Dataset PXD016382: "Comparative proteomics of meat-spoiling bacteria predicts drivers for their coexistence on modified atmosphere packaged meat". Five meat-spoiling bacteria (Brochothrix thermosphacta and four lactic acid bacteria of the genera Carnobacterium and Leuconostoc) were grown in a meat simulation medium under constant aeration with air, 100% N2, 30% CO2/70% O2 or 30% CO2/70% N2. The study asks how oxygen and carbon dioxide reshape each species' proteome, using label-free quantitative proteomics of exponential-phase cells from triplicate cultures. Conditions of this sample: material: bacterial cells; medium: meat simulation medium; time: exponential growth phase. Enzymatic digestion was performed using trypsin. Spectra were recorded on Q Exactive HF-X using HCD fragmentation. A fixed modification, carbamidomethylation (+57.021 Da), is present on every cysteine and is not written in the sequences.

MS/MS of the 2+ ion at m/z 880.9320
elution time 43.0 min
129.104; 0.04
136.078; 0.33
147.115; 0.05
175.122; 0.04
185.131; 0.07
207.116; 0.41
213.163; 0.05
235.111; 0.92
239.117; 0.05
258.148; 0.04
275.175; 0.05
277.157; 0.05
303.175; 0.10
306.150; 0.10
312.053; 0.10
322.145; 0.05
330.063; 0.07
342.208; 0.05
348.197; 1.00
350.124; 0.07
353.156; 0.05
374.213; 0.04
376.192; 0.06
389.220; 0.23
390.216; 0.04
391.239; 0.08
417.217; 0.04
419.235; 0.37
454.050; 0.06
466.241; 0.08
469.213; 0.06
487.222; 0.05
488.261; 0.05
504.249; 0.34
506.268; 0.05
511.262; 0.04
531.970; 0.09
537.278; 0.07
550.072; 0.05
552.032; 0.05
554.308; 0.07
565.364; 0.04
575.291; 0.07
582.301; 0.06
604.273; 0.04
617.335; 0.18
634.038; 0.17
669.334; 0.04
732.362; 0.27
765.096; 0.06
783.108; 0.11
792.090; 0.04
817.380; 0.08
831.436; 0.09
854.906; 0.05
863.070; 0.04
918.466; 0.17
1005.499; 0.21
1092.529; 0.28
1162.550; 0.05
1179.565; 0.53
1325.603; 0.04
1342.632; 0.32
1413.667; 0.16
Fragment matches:
129.104  y1-H2O
136.078  imm Y
147.115  y1
185.131  internal LA
207.116  a2
235.111  b2
258.148  y2-NH3
275.175  y2
277.157  internal YL
322.145  internal AYS
348.197  b3
389.220  y3
391.239  a4
419.235  b4
487.222  y4-NH3
504.249  y4
511.262  internal YLAY
554.308  a5
582.301  b5
617.335  y5
669.334  b6
732.362  y6
831.436  y7
918.466  y8
1005.499  y9
1092.529  y10
1162.550  y11-NH3
1179.565  y11
1325.603  y12-NH3
1342.632  y12
1413.667  y13
Assignment: AYLAYSSSSVDIDNQK
Assignment confidence: 99%
From protein: DUF262 domain-containing protein (CNY62_09885, A0A291KHV5)
Location: 200-215
Taxon: Brochothrix thermosphacta
Neutral mass: 1759.849 Da